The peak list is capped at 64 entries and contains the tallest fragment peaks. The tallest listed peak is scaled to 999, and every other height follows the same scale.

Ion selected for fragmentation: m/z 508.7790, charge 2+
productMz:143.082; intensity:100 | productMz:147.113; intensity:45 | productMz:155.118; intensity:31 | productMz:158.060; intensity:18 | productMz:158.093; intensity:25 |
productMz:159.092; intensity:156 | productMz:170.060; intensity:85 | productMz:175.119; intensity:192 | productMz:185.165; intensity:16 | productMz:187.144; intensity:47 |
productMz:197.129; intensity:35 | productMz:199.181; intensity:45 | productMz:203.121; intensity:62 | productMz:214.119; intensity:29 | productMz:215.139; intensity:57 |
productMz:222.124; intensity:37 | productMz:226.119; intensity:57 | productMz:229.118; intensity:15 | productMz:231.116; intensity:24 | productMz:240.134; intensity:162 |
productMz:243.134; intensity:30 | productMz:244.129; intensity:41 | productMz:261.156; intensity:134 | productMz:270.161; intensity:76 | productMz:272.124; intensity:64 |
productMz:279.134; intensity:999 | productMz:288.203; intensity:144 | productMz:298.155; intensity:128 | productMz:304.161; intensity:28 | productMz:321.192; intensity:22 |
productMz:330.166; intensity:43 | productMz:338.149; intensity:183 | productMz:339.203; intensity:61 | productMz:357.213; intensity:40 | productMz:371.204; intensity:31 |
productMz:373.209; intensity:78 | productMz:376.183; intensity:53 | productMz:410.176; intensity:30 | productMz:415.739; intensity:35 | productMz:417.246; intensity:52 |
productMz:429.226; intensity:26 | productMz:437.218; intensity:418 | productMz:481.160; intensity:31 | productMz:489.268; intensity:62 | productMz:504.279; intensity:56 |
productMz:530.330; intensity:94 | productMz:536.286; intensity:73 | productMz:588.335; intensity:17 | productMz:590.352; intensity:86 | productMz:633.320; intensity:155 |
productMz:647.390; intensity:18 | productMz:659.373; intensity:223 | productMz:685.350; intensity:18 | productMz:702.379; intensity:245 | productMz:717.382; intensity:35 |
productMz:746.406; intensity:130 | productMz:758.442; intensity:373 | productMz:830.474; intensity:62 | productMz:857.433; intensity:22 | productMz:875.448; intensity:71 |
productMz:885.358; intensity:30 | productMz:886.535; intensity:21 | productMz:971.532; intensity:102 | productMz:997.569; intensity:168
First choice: WKNVLDNK
Confidence: near certain, 99%
Molecular formula: C46H73N13O13 | Theoretical neutral mass: 1015.5451 Da | Error: -1.6 ppm | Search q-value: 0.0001 | Precursor neutral mass: 1015.543 Da | Order taken from the database: none
Identified fragments: 147.113 [y1], 159.092 [imm. W], 244.129 [y2-NH3], 261.156 [y2], 298.155 [b2-NH3], 321.192 [b5(2+)], 376.183 [y3], 415.739 [y7(2+)], 429.226 [b3], 489.268 [y4], 588.335 [y5], 685.350 [y6-NH3], 702.379 [y6], 830.474 [y7]

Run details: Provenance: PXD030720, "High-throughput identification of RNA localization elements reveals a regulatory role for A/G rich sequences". Species: Mus musculus. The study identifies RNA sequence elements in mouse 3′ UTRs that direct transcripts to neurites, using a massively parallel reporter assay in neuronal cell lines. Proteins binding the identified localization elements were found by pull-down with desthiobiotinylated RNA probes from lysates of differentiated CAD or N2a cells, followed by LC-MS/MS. Experimental condition: material: RNA pull-down eluate from differentiated neuronal cell lysate; extract: desthiobiotinylated RNA affinity purification. The proteins were cleaved with trypsin. Source instrument: Q Exactive HF. Charge deconvolution was applied to those fragments whose charge was readable.